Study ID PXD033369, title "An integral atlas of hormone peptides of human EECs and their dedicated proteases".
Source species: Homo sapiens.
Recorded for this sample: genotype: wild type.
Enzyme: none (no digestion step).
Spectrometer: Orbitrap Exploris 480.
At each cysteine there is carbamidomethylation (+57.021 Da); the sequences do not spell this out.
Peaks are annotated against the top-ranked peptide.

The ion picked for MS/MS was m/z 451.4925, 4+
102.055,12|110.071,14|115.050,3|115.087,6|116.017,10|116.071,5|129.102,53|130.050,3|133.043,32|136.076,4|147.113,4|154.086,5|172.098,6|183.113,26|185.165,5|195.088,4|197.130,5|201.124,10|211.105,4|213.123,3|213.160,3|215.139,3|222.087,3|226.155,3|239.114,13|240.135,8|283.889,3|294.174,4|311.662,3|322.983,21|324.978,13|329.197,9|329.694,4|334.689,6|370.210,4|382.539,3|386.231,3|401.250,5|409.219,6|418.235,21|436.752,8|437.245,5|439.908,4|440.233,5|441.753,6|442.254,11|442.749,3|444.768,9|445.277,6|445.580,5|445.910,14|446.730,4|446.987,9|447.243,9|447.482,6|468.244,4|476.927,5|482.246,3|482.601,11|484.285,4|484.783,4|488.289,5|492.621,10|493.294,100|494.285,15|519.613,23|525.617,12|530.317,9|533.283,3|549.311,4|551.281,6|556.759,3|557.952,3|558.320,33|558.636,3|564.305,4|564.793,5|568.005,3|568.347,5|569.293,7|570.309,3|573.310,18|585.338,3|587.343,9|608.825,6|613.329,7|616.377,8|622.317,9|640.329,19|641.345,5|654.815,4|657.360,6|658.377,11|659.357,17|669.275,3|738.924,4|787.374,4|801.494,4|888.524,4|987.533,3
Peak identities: y4 488.289, y5 +K 616.377, y7 +GK 801.494, y7^2 401.250, y8 +S 888.524, y8^2 444.768, y9^2 +P 493.294, y9^3 329.197, y10^2 +C 573.310, y10^3 382.539, y11^2 +A 608.825, y12^2 +T 659.357, y12^3 439.908, y13^3 +K 482.601, y14^3 +E 525.617, y15^3 +V 558.636, b15^3 557.952, y9-18^2 484.285, y9-17^2 484.783, y10-18^2 564.305, y10-17^2 564.793, b2-18 211.105, b4-18 468.244, b5-18 569.293, b6-18 640.329, a1 102.055, a2 201.124, precursor-18^4 446.987, precursor-17^4 447.243, internal PSGK 370.210, C(cam) immonium 133.043
Best match: EVEKTACPSGKKAREI (prob. 99%)
Elemental formula: C75H131N23O26S
Theoretical neutral mass: 1801.9356 Da
Precursor mass error: +2.9 ppm
Explained intensity: 39%
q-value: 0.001
Protein: Mesothelin (MSLN, Q13421)
Protein positions: 296-311
Precursor neutral mass: 1801.941 Da